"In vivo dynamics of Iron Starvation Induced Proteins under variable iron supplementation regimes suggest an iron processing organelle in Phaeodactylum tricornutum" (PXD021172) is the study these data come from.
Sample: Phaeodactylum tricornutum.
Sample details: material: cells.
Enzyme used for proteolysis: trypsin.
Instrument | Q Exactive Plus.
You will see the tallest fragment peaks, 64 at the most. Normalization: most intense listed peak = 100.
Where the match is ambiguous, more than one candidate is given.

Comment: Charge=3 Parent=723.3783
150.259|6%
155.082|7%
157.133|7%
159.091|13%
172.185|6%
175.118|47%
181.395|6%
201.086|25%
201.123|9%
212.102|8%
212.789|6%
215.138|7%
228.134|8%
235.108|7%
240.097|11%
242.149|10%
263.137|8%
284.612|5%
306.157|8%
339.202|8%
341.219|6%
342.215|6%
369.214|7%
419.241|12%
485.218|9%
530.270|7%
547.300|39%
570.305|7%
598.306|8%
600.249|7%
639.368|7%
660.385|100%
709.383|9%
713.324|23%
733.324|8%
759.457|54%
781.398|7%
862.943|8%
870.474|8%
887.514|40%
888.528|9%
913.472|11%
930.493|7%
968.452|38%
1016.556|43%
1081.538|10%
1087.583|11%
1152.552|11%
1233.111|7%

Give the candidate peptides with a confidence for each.
IGGPC[+57.0215]LDPTGLAEQVIQIMR - 99%

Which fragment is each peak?
155.082: internal GP
175.118: y1
201.086: internal AE
212.102: internal GGP
228.134: b3
242.149: internal IQ
306.157: y2
341.219: internal QVI
369.214: internal PTGL
419.241: y3
485.218: b5
530.270: y4-NH3
547.300: y4
570.305: a6
598.306: b6
660.385: y5
713.324: b7
759.457: y6
870.474: y7-NH3
887.514: y7
913.472: y16-H2O^2
968.452: b10
1016.556: y8
1081.538: b11
1087.583: y9
1152.552: b12

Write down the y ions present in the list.
y1, y2, y3, y4, y5, y6, y7, y8 and y9.

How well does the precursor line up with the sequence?
Expected m/z 723.3783; deviation +0.1 ppm.